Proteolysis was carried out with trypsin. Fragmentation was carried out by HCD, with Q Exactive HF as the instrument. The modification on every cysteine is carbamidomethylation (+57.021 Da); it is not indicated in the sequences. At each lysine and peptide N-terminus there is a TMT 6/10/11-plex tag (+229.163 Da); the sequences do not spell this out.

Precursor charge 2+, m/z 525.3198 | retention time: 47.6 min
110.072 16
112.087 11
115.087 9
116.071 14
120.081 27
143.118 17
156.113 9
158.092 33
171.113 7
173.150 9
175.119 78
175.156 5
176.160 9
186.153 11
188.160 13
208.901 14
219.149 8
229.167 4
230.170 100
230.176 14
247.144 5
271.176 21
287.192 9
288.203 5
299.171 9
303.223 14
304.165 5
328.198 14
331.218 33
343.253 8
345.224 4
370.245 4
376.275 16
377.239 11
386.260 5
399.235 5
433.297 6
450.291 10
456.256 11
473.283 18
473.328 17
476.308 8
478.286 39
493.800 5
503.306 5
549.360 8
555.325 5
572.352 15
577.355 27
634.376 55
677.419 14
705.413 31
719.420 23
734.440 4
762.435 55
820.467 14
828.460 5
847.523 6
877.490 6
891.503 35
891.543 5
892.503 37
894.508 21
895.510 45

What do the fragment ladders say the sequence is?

Since the precursor at m/z 525.3198 has charge 2+, its neutral mass is 1048.625 Da.

Start at 19.018 (water plus a proton) and follow the y series from the C-terminus:
y1 175.119: +156.101 = R
y2 288.203: +113.084 = L/I
y3 345.224: +57.021 = G
y 473.283: +128.059 = a gap that may be Q, or A + G (this step gives no order)
y 572.352: +99.069 = V
y 719.420: +147.068 = F
Step from the last y ion to MH+: 330.21 = T with the terminal +229.16

Take a proton (1.007) as the start and read the b series from the N-terminus:
b1 331.218: +330.211 = T with the terminal +229.16
b2 478.286: +147.068 = F
b3 577.355: +99.069 = V
b4 634.376: +57.021 = G
b5 705.413: +71.037 = A
b6 762.435: +57.022 = G
Taking water and the last b ion from MH+ leaves 269.19 = a gap that may be L/I + R (this step gives no order)

The spectrum matches TFVGAGLR, whose calculated mass is 1048.623 Da. The mass differences alone cannot distinguish L from I.

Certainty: 99%
Fragment annotation: 112.09 immonium R-NH3, 120.08 immonium F, 143.12 internal GL-CO, 158.09 y1-NH3, 171.11 internal GL, 175.12 y1, 219.15 internal FV-CO, 230.17 whole tag, 247.14 internal FV, 271.18 y2-NH3, 288.20 y2, 299.17 internal GAGL, 303.22 a1, 304.17 internal FVG, 328.20 y3-NH3, 331.22 b1, 345.22 y3, 399.24 y4-NH3, 450.29 a2, 456.26 y5-NH3, 473.28 y5, 478.29 b2, 549.36 a3, 555.33 y6-NH3, 572.35 y6, 577.36 b3, 634.38 b4, 677.42 a5, 705.41 b5, 719.42 y7, 734.44 a6, 762.44 b6